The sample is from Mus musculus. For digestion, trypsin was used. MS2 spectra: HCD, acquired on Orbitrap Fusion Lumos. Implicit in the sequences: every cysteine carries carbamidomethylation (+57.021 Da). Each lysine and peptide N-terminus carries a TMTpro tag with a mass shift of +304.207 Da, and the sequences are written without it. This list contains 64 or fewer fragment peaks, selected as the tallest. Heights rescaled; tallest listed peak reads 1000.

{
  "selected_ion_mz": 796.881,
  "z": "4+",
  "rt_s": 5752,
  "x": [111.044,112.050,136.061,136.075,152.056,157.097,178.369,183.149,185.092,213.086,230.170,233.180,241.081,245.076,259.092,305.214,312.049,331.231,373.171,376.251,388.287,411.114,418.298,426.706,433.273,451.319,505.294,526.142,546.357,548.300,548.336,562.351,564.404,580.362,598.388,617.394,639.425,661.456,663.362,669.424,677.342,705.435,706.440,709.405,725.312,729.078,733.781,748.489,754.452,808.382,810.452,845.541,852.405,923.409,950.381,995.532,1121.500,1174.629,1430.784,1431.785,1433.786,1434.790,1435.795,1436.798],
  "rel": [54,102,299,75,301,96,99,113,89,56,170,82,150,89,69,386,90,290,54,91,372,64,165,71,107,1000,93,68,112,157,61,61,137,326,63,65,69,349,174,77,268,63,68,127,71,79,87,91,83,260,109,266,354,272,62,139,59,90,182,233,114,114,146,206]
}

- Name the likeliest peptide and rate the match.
  QDEMDES[+79.9663]DDDLDDKPSPIK [secure, 99%]

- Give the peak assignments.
  451.32 [y1]; 564.40 [y2]; 661.46 [y3]; 331.23 [y3++]; 748.49 [y4]; 845.54 [y5]; 639.43 [y6++]; 754.45 [y8++]; 433.27 [b1]; 548.30 [b2]; 677.34 [b3]; 808.38 [b4]; 923.41 [b5]; 1121.50 [b14-H3PO4++]; 617.39 [KPS internal]; 663.36 [DDK internal]; 305.21 [whole tag]

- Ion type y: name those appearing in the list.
  y1, y2, y3, y4, y5, y6 and y8.

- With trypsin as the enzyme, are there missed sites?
  None present.